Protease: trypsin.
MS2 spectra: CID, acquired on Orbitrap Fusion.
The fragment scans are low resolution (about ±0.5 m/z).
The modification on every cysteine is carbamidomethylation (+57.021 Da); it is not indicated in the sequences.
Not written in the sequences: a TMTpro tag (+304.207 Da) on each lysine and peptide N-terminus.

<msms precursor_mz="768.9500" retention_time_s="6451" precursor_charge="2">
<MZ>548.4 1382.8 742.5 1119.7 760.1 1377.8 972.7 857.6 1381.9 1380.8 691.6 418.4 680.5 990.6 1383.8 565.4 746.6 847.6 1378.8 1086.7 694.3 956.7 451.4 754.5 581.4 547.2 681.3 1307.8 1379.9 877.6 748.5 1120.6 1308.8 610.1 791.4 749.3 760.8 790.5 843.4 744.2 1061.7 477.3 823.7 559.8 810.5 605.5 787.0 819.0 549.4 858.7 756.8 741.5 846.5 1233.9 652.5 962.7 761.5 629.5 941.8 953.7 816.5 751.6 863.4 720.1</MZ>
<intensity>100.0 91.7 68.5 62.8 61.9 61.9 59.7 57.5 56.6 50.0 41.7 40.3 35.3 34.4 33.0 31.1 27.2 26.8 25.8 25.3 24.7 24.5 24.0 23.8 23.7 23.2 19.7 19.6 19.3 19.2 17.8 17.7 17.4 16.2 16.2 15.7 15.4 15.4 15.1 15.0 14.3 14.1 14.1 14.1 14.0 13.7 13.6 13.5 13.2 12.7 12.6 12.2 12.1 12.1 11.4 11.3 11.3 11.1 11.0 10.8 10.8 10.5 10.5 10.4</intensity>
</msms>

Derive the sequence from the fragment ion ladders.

Neutral precursor mass: 1535.885 Da, from m/z 768.9500 at charge 2+.

Stepping through the y ions from the C-terminus, beginning from water plus a proton (19.018):
y1 451.4: +432.4 = K(+304.21)
y2 565.4: +114.0 = N
y4 857.6: +292.2 = a gap that could be E + Y
y5 956.7: +99.1 = V
y6 1119.7: +163.0 = Y
Subtract the last y ion from the whole peptide (MH+): 417.2 = L/I with the terminal +304.21

b series read N-terminus first; origin at a proton (1.007):
b1 418.4: +417.4 = L/I with the terminal +304.21
b2 581.4: +163.0 = Y
b3 680.5: +99.1 = V
b5 972.7: +292.2 = a gap that could be E + Y
b6 1086.7: +114.0 = N
Whole peptide (MH+, less water) minus the last b ion: 432.2 = K(+304.21)

Together the steps give LYV[292.2 Da]NK, with each open stretch written as its mass. Any L could be I.

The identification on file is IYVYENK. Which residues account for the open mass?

YE accounts for the 292.2 gap (calc. 292.106).
Its calculated mass is 1535.884 Da, and the precursor gives 1535.885.

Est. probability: 0.99
Labelled peaks:
y2-17	548.4
y6	1119.7
precursor-18^2	760.1
b5	972.7
y4	857.6
b1	418.4
b3	680.5
y2	565.4
b6	1086.7
y5	956.7
y1	451.4
b2	581.4
y6 13C	1120.6
y2-17 13C	549.4
y4 13C	858.7
a3	652.5